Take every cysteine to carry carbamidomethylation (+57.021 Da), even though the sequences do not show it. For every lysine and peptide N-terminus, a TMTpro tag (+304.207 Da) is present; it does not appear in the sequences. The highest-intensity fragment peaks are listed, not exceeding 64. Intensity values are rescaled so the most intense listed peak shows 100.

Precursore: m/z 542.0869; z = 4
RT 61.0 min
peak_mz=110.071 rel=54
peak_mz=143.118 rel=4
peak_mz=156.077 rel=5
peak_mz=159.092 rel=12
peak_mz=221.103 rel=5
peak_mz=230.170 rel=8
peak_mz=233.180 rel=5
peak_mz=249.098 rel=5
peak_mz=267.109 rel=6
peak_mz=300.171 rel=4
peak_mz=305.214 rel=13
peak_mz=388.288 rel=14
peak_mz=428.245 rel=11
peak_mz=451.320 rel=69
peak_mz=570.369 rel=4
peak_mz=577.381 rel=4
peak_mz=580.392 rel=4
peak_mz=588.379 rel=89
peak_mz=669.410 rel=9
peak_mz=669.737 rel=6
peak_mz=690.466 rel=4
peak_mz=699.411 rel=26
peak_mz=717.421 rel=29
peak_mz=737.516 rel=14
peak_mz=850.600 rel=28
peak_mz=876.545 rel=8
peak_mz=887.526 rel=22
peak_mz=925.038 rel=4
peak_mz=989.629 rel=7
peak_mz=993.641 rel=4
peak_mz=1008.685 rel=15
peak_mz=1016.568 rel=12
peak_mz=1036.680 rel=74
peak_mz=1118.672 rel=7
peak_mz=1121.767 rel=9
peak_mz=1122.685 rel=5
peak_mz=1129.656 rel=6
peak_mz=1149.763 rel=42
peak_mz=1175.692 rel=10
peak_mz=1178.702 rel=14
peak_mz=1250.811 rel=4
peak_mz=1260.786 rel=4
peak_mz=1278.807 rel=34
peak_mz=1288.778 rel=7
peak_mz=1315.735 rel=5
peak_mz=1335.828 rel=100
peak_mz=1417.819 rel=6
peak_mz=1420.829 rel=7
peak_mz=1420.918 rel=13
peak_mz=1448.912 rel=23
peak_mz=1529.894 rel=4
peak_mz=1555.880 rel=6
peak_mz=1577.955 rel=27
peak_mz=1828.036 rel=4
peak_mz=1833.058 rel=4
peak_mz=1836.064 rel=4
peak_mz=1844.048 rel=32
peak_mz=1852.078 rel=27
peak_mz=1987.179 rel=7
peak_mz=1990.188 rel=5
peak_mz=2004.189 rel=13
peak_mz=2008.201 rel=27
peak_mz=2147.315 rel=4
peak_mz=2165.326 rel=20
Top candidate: KLWIEGIEHK 99%
Mods: only the fixed ones; Monoisotopic mass: 2164.3190 Da; Precursor error: -0.2 ppm; From protein: Exocyst complex component 4 (Exoc4, Q62824); Position in protein: 113-122; Order not shown by the fragments: none
What each peak is:
peak_mz=110.071 rel=54 annotation=imm(H)
peak_mz=143.118 rel=4 annotation=?
peak_mz=156.077 rel=5 annotation=?
peak_mz=159.092 rel=12 annotation=imm(W)
peak_mz=221.103 rel=5 annotation=?
peak_mz=230.170 rel=8 annotation=?
peak_mz=233.180 rel=5 annotation=?
peak_mz=249.098 rel=5 annotation=int EH-H2O
peak_mz=267.109 rel=6 annotation=int EH
peak_mz=300.171 rel=4 annotation=int LW
peak_mz=305.214 rel=13 annotation=intact tag
peak_mz=388.288 rel=14 annotation=?
peak_mz=428.245 rel=11 annotation=?
peak_mz=451.320 rel=69 annotation=y1
peak_mz=570.369 rel=4 annotation=y2-H2O
peak_mz=577.381 rel=4 annotation=?
peak_mz=580.392 rel=4 annotation=?
peak_mz=588.379 rel=89 annotation=y2
peak_mz=669.410 rel=9 annotation=?
peak_mz=669.737 rel=6 annotation=?
peak_mz=690.466 rel=4 annotation=?
peak_mz=699.411 rel=26 annotation=y3-H2O
peak_mz=717.421 rel=29 annotation=y3
peak_mz=737.516 rel=14 annotation=b1
peak_mz=850.600 rel=28 annotation=b2
peak_mz=876.545 rel=8 annotation=?
peak_mz=887.526 rel=22 annotation=y5
peak_mz=925.038 rel=4 annotation=?
peak_mz=989.629 rel=7 annotation=?
peak_mz=993.641 rel=4 annotation=?
peak_mz=1008.685 rel=15 annotation=a3
peak_mz=1016.568 rel=12 annotation=y6
peak_mz=1036.680 rel=74 annotation=b3
peak_mz=1118.672 rel=7 annotation=?
peak_mz=1121.767 rel=9 annotation=a4
peak_mz=1122.685 rel=5 annotation=?
peak_mz=1129.656 rel=6 annotation=y7
peak_mz=1149.763 rel=42 annotation=b4
peak_mz=1175.692 rel=10 annotation=?
peak_mz=1178.702 rel=14 annotation=?
peak_mz=1250.811 rel=4 annotation=a5
peak_mz=1260.786 rel=4 annotation=b5-H2O
peak_mz=1278.807 rel=34 annotation=b5
peak_mz=1288.778 rel=7 annotation=?
peak_mz=1315.735 rel=5 annotation=y8
peak_mz=1335.828 rel=100 annotation=b6
peak_mz=1417.819 rel=6 annotation=?
peak_mz=1420.829 rel=7 annotation=?
peak_mz=1420.918 rel=13 annotation=a7
peak_mz=1448.912 rel=23 annotation=b7
peak_mz=1529.894 rel=4 annotation=?
peak_mz=1555.880 rel=6 annotation=?
peak_mz=1577.955 rel=27 annotation=b8
peak_mz=1828.036 rel=4 annotation=?
peak_mz=1833.058 rel=4 annotation=?
peak_mz=1836.064 rel=4 annotation=?
peak_mz=1844.048 rel=32 annotation=?
peak_mz=1852.078 rel=27 annotation=?
peak_mz=1987.179 rel=7 annotation=?
peak_mz=1990.188 rel=5 annotation=?
peak_mz=2004.189 rel=13 annotation=?
peak_mz=2008.201 rel=27 annotation=?
peak_mz=2147.315 rel=4 annotation=?
peak_mz=2165.326 rel=20 annotation=precursor

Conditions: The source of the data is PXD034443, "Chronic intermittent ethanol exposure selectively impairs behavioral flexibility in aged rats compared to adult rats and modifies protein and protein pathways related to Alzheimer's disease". The specimen is from Rattus norvegicus. Conditions of this sample: material: hippocampus; time: aged (70 weeks old at start); tmt mix: ethanol gavage and water gavage rats; fraction: 16. Digestion was done with trypsin. Measured on Q Exactive HF.